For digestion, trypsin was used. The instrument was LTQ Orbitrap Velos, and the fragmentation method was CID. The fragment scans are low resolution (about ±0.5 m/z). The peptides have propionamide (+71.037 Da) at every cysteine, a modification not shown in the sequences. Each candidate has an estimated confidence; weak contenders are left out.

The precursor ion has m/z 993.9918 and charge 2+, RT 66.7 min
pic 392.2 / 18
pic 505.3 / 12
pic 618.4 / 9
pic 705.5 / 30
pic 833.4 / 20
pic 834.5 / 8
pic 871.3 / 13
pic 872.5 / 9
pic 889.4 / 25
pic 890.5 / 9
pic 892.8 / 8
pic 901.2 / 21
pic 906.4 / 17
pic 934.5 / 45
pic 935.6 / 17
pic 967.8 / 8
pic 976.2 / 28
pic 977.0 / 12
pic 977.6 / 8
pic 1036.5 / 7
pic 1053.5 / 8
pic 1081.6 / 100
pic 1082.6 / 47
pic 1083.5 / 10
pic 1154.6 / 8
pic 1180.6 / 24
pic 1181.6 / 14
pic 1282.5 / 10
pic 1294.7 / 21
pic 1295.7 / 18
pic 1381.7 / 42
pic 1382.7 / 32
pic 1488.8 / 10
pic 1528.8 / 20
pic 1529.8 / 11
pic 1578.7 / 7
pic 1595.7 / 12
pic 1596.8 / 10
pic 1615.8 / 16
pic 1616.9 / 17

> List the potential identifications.
GEGQSFSNVFTQSLLGSTK (firm, 99%)

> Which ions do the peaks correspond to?
392.2: y4, 505.3: y5, 618.4: y6, 705.5: y7, 833.4: y8, 834.5: y8 isotope, 889.4: b9-NH3, 890.5: b9-NH3 isotope, 901.2: y17++, 906.4: b9, 934.5: y9, 935.6: y9 isotope, 1036.5: b10-NH3, 1053.5: b10, 1081.6: y10, 1082.6: y10 isotope, 1154.6: b11, 1180.6: y11, 1181.6: y11 isotope, 1282.5: b12, 1294.7: y12, 1295.7: y12 isotope, 1381.7: y13, 1382.7: y13 isotope, 1528.8: y14, 1529.8: y14 isotope, 1578.7: b15-NH3, 1595.7: b15, 1596.8: b15 isotope, 1615.8: y15, 1616.9: y15 isotope

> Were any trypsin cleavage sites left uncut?
The peptide contains none.

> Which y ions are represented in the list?
y4, y5, y6, y7, y8, y9, y10, y11, y12, y13, y14, y15 and y17.

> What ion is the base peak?
mz=1081.6; ion=y10; description=the last 10 residues (FTQSLLGSTK), charge 1+

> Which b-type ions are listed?
b9, b10, b11, b12 and b15.